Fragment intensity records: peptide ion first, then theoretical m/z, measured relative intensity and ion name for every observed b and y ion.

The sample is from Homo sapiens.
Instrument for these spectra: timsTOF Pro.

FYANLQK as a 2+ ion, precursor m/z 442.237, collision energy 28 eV
275.171 77.9 = y2
382.176 56.7 = b3
388.255 38.0 = y3
502.298 37.5 = y4
573.336 100.0 = y5
736.399 24.0 = y6
737.362 50.0 = b6

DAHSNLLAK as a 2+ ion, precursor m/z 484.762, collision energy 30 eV
218.150 75.4 = y2
324.130 88.0 = b3
525.205 29.9 = b5
638.289 58.9 = b6
645.393 100.0 = y6
751.373 36.6 = b7
782.452 31.3 = y7
822.410 62.0 = b8

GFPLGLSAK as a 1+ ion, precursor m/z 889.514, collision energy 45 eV
205.097 100.0 = b2
302.150 52.9 = b3
475.287 44.4 = y5
588.372 47.6 = y6
685.424 41.7 = y7

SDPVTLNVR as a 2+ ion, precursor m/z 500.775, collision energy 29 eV
274.187 5.6 = y2
300.119 6.7 = b3
388.230 5.2 = y3
399.187 4.9 = b4
500.235 5.1 = b5
501.314 34.9 = y4
602.362 100.0 = y5
613.319 2.5 = b6
701.430 20.7 = y6
727.362 4.9 = b7
798.483 53.4 = y7
913.510 4.5 = y8

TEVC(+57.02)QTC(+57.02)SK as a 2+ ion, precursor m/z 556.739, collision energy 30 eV
330.166 63.4 = b3
394.175 27.3 = y3
495.223 47.7 = y4
623.282 37.2 = y5
783.312 100.0 = y6
882.381 94.2 = y7

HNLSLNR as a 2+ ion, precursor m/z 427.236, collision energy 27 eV
252.109 40.3 = b2
452.225 41.1 = b4
489.278 45.5 = y4
602.362 74.5 = y5
716.405 100.0 = y6

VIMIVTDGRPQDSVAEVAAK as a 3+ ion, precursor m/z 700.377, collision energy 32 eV
344.200 56.6 = b3
457.284 24.5 = b4
556.353 22.7 = b5
588.335 31.8 = y6
664.352 65.2 = y13^2+
687.404 29.6 = y7
721.865 25.8 = y14^2+
772.389 66.9 = y15^2+
774.436 54.1 = y8
821.923 100.0 = y16^2+
878.465 28.3 = y17^2+
943.986 82.8 = y18^2+
1114.574 17.6 = y11

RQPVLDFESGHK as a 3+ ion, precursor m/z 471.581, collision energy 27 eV
285.167 100.0 = b2
341.193 56.8 = y3
428.225 43.2 = y4
481.288 39.3 = b4
557.268 41.7 = y5
594.372 35.4 = b5
704.336 38.4 = y6
709.399 39.8 = b6
819.363 31.5 = y7
856.468 64.1 = b7
932.447 32.0 = y8
985.510 9.2 = b8

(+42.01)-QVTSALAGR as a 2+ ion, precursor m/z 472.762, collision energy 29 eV
270.145 7.5 = b2
371.193 4.1 = b3
416.262 6.3 = y4
529.262 15.1 = b5
574.331 42.5 = y6
675.378 100.0 = y7
774.447 33.6 = y8

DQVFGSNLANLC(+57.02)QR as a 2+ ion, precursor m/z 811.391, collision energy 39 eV
244.093 86.0 = b2
343.161 25.8 = b3
547.251 32.3 = b5
634.283 57.0 = b6
690.335 70.9 = y5
748.326 88.2 = b7
761.372 100.0 = y6
874.456 86.0 = y7
988.499 80.7 = y8
1075.531 69.9 = y9
1132.553 68.8 = y10
1159.574 79.6 = b11
1279.621 86.0 = y11
1378.690 49.5 = y12

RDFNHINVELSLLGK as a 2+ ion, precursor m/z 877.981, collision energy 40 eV
517.334 100.0 = y5
670.306 74.0 = b5
759.461 57.0 = y7
897.433 87.0 = b7
972.572 47.0 = y9

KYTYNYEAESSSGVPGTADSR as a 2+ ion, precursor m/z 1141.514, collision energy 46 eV
670.320 72.5 = b5
703.337 95.0 = y7
946.459 67.5 = y10
1120.523 100.0 = y12
1162.505 58.3 = b9
1320.603 50.0 = y14

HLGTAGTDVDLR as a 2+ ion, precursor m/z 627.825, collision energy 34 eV
288.203 78.8 = y2
502.298 90.3 = y4
718.373 100.0 = y6
753.353 76.1 = b8
775.394 77.0 = y7
846.432 9.7 = y8
947.479 70.8 = y9
967.448 62.0 = b10
1004.501 26.5 = y10
1117.585 48.7 = y11

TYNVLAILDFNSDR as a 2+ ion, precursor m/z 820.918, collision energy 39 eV
265.118 82.7 = b2
379.161 94.9 = b3
478.230 76.5 = b4
662.351 87.7 = b6
753.316 100.0 = y6
775.435 42.8 = b7
866.400 37.7 = y7
979.484 53.1 = y8
1163.605 40.8 = y10